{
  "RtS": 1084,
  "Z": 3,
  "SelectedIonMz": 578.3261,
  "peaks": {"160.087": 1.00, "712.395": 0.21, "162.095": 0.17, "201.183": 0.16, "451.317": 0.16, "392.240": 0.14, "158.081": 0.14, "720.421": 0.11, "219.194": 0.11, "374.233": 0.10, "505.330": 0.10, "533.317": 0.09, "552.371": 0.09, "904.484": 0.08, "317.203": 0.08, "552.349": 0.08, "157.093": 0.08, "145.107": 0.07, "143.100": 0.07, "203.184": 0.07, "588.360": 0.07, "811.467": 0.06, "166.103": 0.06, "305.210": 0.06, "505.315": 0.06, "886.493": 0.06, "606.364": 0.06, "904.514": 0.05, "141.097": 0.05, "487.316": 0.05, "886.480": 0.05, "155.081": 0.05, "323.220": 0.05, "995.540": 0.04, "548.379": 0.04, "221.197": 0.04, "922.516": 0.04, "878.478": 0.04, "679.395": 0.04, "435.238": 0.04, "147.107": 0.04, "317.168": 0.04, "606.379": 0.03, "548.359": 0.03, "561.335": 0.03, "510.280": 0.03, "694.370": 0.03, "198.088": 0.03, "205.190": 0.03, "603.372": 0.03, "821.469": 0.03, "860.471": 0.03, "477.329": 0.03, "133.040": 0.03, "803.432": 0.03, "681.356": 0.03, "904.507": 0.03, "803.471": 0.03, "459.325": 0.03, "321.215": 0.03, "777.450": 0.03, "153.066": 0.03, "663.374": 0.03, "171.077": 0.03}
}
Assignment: [iTRAQ8plex]-SITNTTVC[Carbamidomethyl]TK[iTRAQ8plex] (prob. 0.99)
Formula: C59[13C]14H129N19[15N]2O24S
Theoretical neutral mass: 1731.9650 Da
Mass error: -4.9 ppm
Backbone bonds with an ion: 8 of 9
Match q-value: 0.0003
Observed mass: 1731.956 Da
Residues whose order the peaks leave open: S1-I2
Identified fragments: y1 at 451.32, b2-H2O at 487.32, b2 at 505.33, y2 at 552.37, b3 at 606.38, y3 at 712.40, b4 at 720.42, y4 at 811.47, b5 at 821.47, b6-H2O at 904.51, b6 at 922.52

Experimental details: Organism of origin: Mus musculus. Sample conditions: material: cultured fibroblast cells; time: 24 h treatment; medium: DMEM with 10% fetal bovine serum; mixed in run: normal NIH-3T3 and Ras-transformed NIH-3T3 cells treated with vehicle (DMSO), geldanamycin, PU-H71 or pochoxime A. Cleaved with trypsin. The instrument in this experiment was TripleTOF 5600.